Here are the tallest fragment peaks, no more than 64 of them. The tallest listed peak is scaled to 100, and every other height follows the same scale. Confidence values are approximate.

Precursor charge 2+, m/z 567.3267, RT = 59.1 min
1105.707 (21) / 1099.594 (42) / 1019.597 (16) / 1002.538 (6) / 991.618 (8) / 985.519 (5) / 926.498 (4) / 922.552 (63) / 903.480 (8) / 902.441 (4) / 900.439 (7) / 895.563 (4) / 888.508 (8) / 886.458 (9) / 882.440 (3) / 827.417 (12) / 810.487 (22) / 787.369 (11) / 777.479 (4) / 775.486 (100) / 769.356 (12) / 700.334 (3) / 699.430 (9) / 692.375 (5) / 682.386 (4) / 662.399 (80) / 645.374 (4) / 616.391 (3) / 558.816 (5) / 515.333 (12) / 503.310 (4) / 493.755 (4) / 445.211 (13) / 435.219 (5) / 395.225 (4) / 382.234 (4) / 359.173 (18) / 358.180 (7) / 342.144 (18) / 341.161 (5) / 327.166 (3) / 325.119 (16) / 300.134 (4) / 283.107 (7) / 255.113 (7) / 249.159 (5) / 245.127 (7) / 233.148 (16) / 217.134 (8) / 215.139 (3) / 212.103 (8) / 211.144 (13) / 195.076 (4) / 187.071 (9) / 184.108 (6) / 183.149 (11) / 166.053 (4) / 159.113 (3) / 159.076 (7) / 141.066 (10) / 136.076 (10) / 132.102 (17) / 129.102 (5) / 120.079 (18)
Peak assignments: 132.102 -> y(1) +L, 515.333 -> y(4) +RQV, 662.399 -> y(5) +F, 775.486 -> y(6) +L, 922.552 -> y(7) +F, 1019.597 -> y(8) +P, 212.103 -> b(2) +NP, 359.173 -> b(3) +F, 903.480 -> b(7), 1002.538 -> b(8) +V, 645.374 -> y(5)-NH3, 195.076 -> b(2)-NH3, 341.161 -> b(3)-H2O, 342.144 -> b(3)-NH3, 886.458 -> b(7)-NH3, 985.519 -> b(8)-NH3, 184.108 -> a(2), 558.816 -> p-NH3²⁺, 217.134 -> int. PF-CO, 245.127 -> int. PF, 120.079 -> imm(F)
Peptide: NPFLFRQVL (confidence 0.99)
Precursor error: -0.4 ppm; Explained intensity: 54%; Bond coverage: 7 of 8; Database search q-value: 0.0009; Species: Homo sapiens; Observed mass: 1132.639 Da; Order taken from the database: R6-Q7

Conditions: Organism of origin: Homo sapiens. The study identifies influenza B virus peptides presented by HLA-B*07:02, -B*08:01 and -B*35:01, using C1R B-lymphoblastoid cells transfected with each allele, infected with influenza B or left uninfected, and profiling HLA class I immunopeptidomes. This deposit holds the uninfected C1R.B*07:02 and C1R.B*35:01 samples, each split into 9 peptide fraction pools. Recorded for this sample: strain: C1R.B*07:02; material: B-lymphoblastoid cells; genotype: transfected with HLA-B*07:02; treatment: uninfected; extract: HLA class I peptides immunopurified with W6/32 antibody; fraction: pool 4. Which protease was used? None; the peptides were measured undigested. Analysis was carried out on Q Exactive.